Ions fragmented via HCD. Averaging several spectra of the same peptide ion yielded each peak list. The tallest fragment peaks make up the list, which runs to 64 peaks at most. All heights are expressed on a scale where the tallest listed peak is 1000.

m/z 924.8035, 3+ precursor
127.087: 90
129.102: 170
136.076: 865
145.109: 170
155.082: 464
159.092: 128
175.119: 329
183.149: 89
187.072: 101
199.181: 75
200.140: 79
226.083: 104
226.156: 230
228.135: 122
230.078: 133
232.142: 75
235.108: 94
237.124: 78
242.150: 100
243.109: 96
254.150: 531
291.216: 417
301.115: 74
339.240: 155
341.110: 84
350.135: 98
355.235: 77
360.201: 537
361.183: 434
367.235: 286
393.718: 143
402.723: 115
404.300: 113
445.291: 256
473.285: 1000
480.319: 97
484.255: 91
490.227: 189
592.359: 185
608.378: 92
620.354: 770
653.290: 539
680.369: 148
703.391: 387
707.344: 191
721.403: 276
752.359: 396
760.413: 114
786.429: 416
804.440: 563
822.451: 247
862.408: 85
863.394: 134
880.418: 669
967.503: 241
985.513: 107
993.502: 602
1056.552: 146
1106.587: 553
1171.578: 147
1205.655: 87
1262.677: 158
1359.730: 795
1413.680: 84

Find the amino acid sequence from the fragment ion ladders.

From precursor m/z 924.8035 and charge 3+, the neutral mass comes to 2771.389 Da.

y series, read from the C-terminus, beginning at water plus a proton (19.018):
y1 175.119: +156.101 = R
y ion 361.183: +186.064 = possibly W, or A + D, or E + G (order not shown)
y ion 490.227: +129.044 = E
y ion 653.290: +163.063 = Y
y ion 752.359: +99.069 = V
y ion 880.418: +128.059 = Q
y ion 993.502: +113.084 = L/I
y ion 1106.587: +113.085 = L/I
y ion 1205.655: +99.068 = V
y ion 1262.677: +57.022 = G
y ion 1359.730: +97.053 = P
Step from the final y ion to the whole peptide (MH+): 1412.67 = a gap, not read here

b ions: N-terminus first, starting mass one proton (1.007):
b1 232.142: +231.135 = S with the terminal +144.10
b2 360.201: +128.059 = Q
b3 473.285: +113.084 = L/I
b4 620.354: +147.069 = F
b5 721.403: +101.049 = T
b6 822.451: +101.048 = T
b7 985.513: +163.062 = Y
b8 1056.552: +71.039 = A
b9 1171.578: +115.026 = D
b11 1413.680: +242.102 = possibly N + Q (order not shown)

Partial sequence: (+144.10)-SQLFTTYAD[gap 242.102]PGVLLQVYE[gap 186.064]R. L stands for leucine or isoleucine, which have the same mass.

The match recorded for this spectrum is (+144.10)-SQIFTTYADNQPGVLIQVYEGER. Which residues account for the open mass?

NQ accounts for the 242.102 gap (calc. 242.102).
GE accounts for the 186.064 gap (calc. 186.064).
Total: 2771.389 Da calculated, 2771.389 Da from the precursor.

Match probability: 99%
Peak labels: internal PG-CO at 127.087; immonium Y at 136.076; whole tag at 145.109; internal PG at 155.082; y1 at 175.119; internal AD at 187.072; internal QV-CO at 200.140; internal QV at 228.135; internal DN at 230.078; b1 at 232.142; internal YA at 235.108; internal QI at 242.150; internal NQ at 243.109; internal PGV at 254.150; internal ADN at 301.115; internal YAD at 350.135; internal LIQ at 355.235; b2 at 360.201; y3 at 361.183; internal PGVL at 367.235; a3 at 445.291; b3 at 473.285; internal PGVLI at 480.319; y4 at 490.227; a4 at 592.359; internal PGVLIQ at 608.378; b4 at 620.354; y5 at 653.290; y12^2+ at 680.369; b5-H2O at 703.391; b5 at 721.403; y6 at 752.359; b6-H2O at 804.440; b6 at 822.451; y7-H2O at 862.408; y7-NH3 at 863.394; y7 at 880.418; b7-H2O at 967.503; b7 at 985.513; y8 at 993.502; b8 at 1056.552; y9 at 1106.587; b9 at 1171.578; y10 at 1205.655; y11 at 1262.677; y12 at 1359.730; b11 at 1413.680